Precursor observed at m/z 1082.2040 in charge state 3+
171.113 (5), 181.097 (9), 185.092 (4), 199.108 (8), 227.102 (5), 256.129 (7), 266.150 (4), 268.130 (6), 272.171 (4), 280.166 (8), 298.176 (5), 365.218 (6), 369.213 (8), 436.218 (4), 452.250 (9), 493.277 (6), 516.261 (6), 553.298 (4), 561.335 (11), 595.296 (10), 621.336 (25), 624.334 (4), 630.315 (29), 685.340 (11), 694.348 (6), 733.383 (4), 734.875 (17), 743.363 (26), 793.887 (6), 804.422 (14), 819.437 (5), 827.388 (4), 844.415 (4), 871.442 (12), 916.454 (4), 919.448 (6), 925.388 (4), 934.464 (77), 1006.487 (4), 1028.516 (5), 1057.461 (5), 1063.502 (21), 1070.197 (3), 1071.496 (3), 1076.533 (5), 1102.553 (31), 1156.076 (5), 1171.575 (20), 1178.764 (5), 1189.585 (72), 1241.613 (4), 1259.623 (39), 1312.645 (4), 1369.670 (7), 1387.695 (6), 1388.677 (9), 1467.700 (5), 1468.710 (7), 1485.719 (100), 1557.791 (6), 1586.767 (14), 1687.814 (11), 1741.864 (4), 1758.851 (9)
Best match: PPAVQQPTDPASPTVATTPEPVGSDAGDKNATK
Chance of being right: 99%
Mods: none; Calculated mass: 3243.5895 Da; Matched intensity: 86%; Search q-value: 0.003; Protein: DNA (cytosine-5)-methyltransferase 3A (DNMT3A, Q9Y6K1); Residues: 244-276; Organism: Homo sapiens; Cleavage: one end was not made by the enzyme
Ion assignments:
171.11 → internal AV
181.10 → internal PT-H2O
185.09 → internal SP
199.11 → internal PT
227.10 → internal PE
256.13 → internal PAS
266.15 → b3
280.17 → internal PTV-H2O
298.18 → internal PTV
365.22 → b4
369.21 → internal PTVA
493.28 → b5
553.30 → internal PASPTV
561.34 → y5
621.34 → b6
630.32 → y13++
733.38 → y7
743.36 → y15++
793.89 → y16++
804.42 → y8
819.44 → b8
844.42 → y17++
916.45 → b9-H2O
919.45 → y9
934.46 → b9
1006.49 → y10
1028.52 → y21++
1063.50 → y11
1076.53 → precursor-NH3+++
1102.55 → b11
1156.08 → y24++
1171.58 → b12-H2O
1189.59 → b12
1241.61 → y13-H2O
1259.62 → y13
1312.65 → y27++
1369.67 → b14-H2O
1387.70 → b14
1388.68 → y14
1467.70 → y15-H2O
1468.71 → y15-H2O isotope
1485.72 → y15
1557.79 → b16
1586.77 → y16
1687.81 → y17
1741.86 → b18-H2O
1758.85 → y18

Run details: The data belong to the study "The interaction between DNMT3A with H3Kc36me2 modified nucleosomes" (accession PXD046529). Sample: Homo sapiens. Experimental condition: material: recombinant DNMT3A1 (1-427) in complex with H3Kc36me2 nucleosomes; treatment: EDC/sulfo-NHS cross-linking; extract: gel bands above DNMT3A1 1-427, tryptic digest. Digestion: trypsin. The instrument in this experiment was Orbitrap Fusion Lumos.